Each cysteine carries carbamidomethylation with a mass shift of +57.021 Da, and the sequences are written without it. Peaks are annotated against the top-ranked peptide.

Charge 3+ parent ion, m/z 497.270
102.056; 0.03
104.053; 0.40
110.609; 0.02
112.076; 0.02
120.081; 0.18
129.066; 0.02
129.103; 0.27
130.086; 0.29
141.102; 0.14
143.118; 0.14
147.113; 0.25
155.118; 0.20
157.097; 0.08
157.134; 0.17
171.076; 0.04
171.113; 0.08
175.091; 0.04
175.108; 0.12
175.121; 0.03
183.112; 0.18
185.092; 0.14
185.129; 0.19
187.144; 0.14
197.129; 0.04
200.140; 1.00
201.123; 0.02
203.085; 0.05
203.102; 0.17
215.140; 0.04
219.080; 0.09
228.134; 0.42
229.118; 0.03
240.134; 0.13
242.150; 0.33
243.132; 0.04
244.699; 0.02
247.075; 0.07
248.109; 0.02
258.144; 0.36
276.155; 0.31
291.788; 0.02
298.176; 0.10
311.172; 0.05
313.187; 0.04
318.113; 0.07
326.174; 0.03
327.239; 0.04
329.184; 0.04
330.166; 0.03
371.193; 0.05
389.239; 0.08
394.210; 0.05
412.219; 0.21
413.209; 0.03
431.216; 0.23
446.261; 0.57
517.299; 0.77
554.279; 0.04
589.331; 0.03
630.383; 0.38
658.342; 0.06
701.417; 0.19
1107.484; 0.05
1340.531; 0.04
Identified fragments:
* 102.056 = E immonium
* 104.053 = M immonium
* 129.066 = int. AG
* 129.103 = y1-H2O
* 130.086 = y1-NH3
* 143.118 = int. GL-CO
* 147.113 = y1
* 157.134 = int. AL-CO
* 171.113 = int. GL
* 175.091 = int. MA-CO
* 175.108 = int. TT-CO
* 185.092 = int. TT-H2O
* 185.129 = int. AL
* 187.144 = int. IT-CO
* 197.129 = int. IT-H2O
* 200.140 = a2
* 201.123 = int. ID-CO
* 203.085 = int. MA
* 203.102 = int. TT
* 215.140 = int. IT
* 219.080 = int. DM-CO
* 228.134 = b2
* 229.118 = int. ID
* 242.150 = int. LAG
* 243.132 = int. LE
* 247.075 = int. DM
* 258.144 = y2-H2O
* 276.155 = y2
* 311.172 = b3-H2O
* 313.187 = int. ALAG
* 318.113 = int. DMA
* 329.184 = b3
* 330.166 = int. TID
* 371.193 = int. AGLE
* 389.239 = y3
* 412.219 = b4-H2O
* 431.216 = int. TTID
* 446.261 = y4
* 517.299 = y5
* 630.383 = y6
* 658.342 = b6
* 701.417 = y7
Peptide matches:
- NITTIDMALAGLEK	99%
Chemical formula: C64H112N16O22S | Bond coverage: 10 of 13 | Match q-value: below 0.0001 | Residues whose order the peaks leave open: N1-I2, T4-D6

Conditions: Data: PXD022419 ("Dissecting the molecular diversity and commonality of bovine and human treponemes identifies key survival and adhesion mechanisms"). Sample conditions: material: cell pellet. Protein cleavage by trypsin. The experiment used Q Exactive as its mass spectrometer.